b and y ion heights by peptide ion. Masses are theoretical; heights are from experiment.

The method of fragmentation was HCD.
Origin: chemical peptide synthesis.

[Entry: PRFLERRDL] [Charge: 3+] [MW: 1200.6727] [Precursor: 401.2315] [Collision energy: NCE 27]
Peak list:
1. 132.1019 , 122 y1
2. 254.1611 , 96 b2
3. 280.1692 , 247 y4++
4. 322.1818 , 19 b5++
5. 344.6905 , 80 y5++
6. 401.2296 , 10000 b3
7. 401.2325 , 10000 y6++
8. 403.2299 , 35 y3
9. 474.7667 , 113 y7++
10. 478.2829 , 33 b7++
11. 514.3137 , 32 b4
12. 535.7963 , 19 b8++
13. 643.3562 , 143 b5

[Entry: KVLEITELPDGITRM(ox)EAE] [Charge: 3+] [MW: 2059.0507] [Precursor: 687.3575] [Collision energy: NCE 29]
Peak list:
1. 148.0604 , 10000 y1
2. 219.0975 , 1547 y2
3. 341.2547 , 692 b3
4. 470.2973 , 744 b4
5. 567.7584 , 6284 y10++
6. 583.3813 , 1121 b5
7. 624.3005 , 720 y11++
8. 651.2767 , 814 y5
9. 684.4291 , 596 b6
10. 752.3243 , 2795 y6
11. 813.4716 , 4990 b7
12. 856.9662 , 1061 b15++
13. 922.4299 , 1028 y8
14. 926.5557 , 4226 b8
15. 957.0060 , 2280 b17++
16. 1037.4568 , 1104 y9
17. 1134.5095 , 2102 y10

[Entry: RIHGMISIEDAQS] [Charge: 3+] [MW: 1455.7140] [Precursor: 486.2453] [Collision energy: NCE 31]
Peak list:
1. 106.0499 , 4348 y1
2. 232.6400 , 805 b4++
3. 234.1084 , 562 y2
4. 298.1603 , 1340 b5++
5. 354.7023 , 1084 b6++
6. 398.2184 , 4055 b7++
7. 407.2514 , 1035 b3
8. 454.7604 , 1020 b8++
9. 464.2728 , 1036 b4
10. 519.2817 , 3071 b9++
11. 576.7952 , 10000 b10++
12. 595.3133 , 2159 b5
13. 612.3137 , 688 b11++
14. 708.3974 , 2073 b6
15. 795.4294 , 2207 b7
16. 908.5135 , 1306 b8
17. 1152.5830 , 663 b10